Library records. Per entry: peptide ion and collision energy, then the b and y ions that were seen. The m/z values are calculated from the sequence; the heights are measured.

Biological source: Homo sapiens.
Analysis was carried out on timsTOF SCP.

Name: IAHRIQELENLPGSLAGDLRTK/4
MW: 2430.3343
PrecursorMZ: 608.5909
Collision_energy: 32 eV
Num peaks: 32
345.2007 359 y6^2+
380.7192 342 y7^2+
404.2616 287 y3
424.7405 999 b7^2+
478.2885 309 b4
480.7773 441 y9^2+
481.2825 315 b8^2+
509.2880 673 y10^2+
517.3456 601 y4
545.8038 723 b9^2+
557.8144 276 y11^2+
591.3726 265 b5
602.8253 292 b10^2+
614.3564 397 y12^2+
632.3726 276 y5
659.3673 287 b11^2+
689.3940 651 y6
707.8937 458 b12^2+
719.4311 221 b6
736.4044 524 b13^2+
760.4312 508 y7
779.9205 270 b14^2+
792.4412 309 y15^2+
848.4737 276 b7
871.9810 248 b16^2+
873.5153 232 y8
960.5472 254 y9
1017.5687 144 y10
1090.6003 188 b9
1092.5978 182 b20^2+
1114.6215 121 y11
1317.7274 276 b11

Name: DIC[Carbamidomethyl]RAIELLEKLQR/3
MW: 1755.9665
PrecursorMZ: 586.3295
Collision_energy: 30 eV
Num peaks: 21
272.6819 446 y4^2+
389.1489 65 b3
416.2616 144 y3
429.7105 496 b7^2+
450.2873 374 y7^2+
486.2526 374 b8^2+
544.3566 733 y4
545.2501 280 b4
606.8691 431 y10^2+
616.2872 309 b5
673.3992 589 y5
684.9197 187 y11^2+
727.9054 417 b12^2+
729.3712 381 b6
764.9351 453 y12^2+
786.4832 999 y6
821.4771 280 y13^2+
858.4138 208 b7
899.5673 762 y7
971.4979 316 b8
1084.5819 374 b9

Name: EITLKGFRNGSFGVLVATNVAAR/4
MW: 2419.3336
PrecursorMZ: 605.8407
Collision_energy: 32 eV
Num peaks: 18
246.1561 166 y2
317.1932 745 y3
344.1816 450 b3
416.2616 528 y4
457.2657 114 b4
473.2794 300 b8^2+
530.3009 766 b9^2+
530.3045 999 y5
602.3276 326 b11^2+
631.3522 756 y6
675.8619 559 b12^2+
702.3893 844 y7
704.3726 440 b13^2+
753.9068 124 b14^2+
789.4505 171 b7
801.4577 471 y8
810.4489 424 b15^2+
1407.7379 98 b13